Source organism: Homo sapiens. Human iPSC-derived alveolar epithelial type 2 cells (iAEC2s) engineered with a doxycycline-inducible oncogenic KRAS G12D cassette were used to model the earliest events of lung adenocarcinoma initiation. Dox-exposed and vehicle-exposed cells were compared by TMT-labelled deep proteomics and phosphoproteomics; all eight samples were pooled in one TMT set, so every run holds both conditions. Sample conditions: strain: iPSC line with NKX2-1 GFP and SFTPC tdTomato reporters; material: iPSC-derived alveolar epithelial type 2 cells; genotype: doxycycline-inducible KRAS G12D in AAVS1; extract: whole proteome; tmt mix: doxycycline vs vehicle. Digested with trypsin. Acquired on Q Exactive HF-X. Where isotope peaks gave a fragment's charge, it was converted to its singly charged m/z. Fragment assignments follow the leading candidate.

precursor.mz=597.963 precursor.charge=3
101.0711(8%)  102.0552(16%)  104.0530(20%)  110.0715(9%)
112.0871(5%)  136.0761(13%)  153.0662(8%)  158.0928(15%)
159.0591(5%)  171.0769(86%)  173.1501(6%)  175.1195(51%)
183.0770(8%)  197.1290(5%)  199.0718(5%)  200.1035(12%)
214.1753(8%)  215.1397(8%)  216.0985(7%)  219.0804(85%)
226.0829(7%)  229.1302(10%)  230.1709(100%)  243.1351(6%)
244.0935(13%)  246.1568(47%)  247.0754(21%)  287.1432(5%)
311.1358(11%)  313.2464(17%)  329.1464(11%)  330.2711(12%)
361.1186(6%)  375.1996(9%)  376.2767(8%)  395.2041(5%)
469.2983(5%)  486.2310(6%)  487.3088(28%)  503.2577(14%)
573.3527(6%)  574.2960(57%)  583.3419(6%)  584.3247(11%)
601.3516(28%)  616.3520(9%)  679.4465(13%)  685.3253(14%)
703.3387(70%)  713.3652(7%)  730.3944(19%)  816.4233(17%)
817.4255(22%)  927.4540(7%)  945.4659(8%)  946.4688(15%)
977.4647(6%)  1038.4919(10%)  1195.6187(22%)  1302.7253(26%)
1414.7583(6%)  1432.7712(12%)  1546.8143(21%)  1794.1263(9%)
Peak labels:
230.1709: tag ion
219.0804: a2
703.3387: y6
574.2960: y5
175.1195: y1
246.1568: y2
487.3088: int EK[TMT6plex]
601.3516: int NEK[TMT6plex]
1302.7253: y9
247.0754: b2
104.0530: imm M
730.3944: int NEK[TMT6plex]E
816.4233: y7
102.0552: imm E
158.0928: y1-NH3
503.2577: y4
685.3253: y6-H2O
244.0935: int NE
200.1035: int AQ
311.1358: int EAQ-H2O
329.1464: int EAQ
229.1302: y2-NH3
375.1996: y3
616.3520: int EK[TMT6plex]E
101.0711: imm Q
215.1397: int EL-CO
945.4659: y8
226.0829: int NE-H2O
216.0985: int NE-CO
927.4540: y8-H2O
243.1351: int EL
486.2310: y4-NH3
583.3419: int NEK[TMT6plex]-H2O
361.1186: b3
112.0871: imm R-NH3
469.2983: int EK[TMT6plex]-H2O
Interpretation: DMNEK[TMT6plex]ELEAQEAR, probability 0.99
Modified residues: a TMT 6/10/11-plex tag on K5; Formula: C70[13C]4H123N20[15N]O28S; Calculated mass: 1790.8672 Da; Share of listed intensity explained: 68%; Organism: Homo sapiens; Residues the ladder does not order: D1-M2